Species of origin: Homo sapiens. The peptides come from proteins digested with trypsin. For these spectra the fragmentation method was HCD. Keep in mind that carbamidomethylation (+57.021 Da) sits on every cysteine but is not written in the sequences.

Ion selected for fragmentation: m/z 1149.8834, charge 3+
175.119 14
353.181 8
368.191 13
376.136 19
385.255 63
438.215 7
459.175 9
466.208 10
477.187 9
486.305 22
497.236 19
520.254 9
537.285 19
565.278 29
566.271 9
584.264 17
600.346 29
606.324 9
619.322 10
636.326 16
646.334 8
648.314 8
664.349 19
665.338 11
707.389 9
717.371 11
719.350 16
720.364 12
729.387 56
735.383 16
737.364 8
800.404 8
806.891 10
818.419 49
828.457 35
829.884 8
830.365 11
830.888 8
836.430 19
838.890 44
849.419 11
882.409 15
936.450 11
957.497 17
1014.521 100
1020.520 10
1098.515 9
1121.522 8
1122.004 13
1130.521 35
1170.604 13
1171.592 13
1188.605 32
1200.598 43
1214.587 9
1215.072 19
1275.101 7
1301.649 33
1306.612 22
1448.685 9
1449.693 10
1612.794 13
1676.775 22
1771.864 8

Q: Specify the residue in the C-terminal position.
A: R, that is, arginine.

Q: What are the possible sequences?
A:
- VGGFGFVATPSPAPGVNESPMM(ox)TWGEVENTPLR - fairly high, 90%
- VGGFGFVATPSPAPGVNESPM(ox)MTWGEVENTPLR - very low, 5%
The doubt is over which residue is modified.

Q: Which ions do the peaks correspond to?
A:
175.119 → y1
353.181 → internal PSPA
368.191 → internal PGVN
376.136 → internal PMM(ox)
385.255 → y3
477.187 → internal PMM(ox)T
486.305 → y4
497.236 → internal PGVNE
537.285 → a6
565.278 → b6
584.264 → internal PGVNES
600.346 → y5
646.334 → b7-H2O
664.349 → b7
707.389 → a8
717.371 → b8-H2O
729.387 → y6
735.383 → b8
806.891 → y14-CH4SO^2
818.419 → b9-H2O
828.457 → y7
829.884 → y14-H2O^2
836.430 → b9
838.890 → y14^2
882.409 → y15^2
957.497 → y8
1014.521 → y9
1020.520 → b11
1121.522 → y20-H2O^2
1122.004 → y20-NH3^2
1130.521 → y20^2
1170.604 → b13-H2O
1188.605 → b13
1200.598 → y10
1301.649 → y11
1306.612 → y24^2
1448.685 → y12
1449.693 → y12 iso1
1676.775 → y14
1771.864 → b19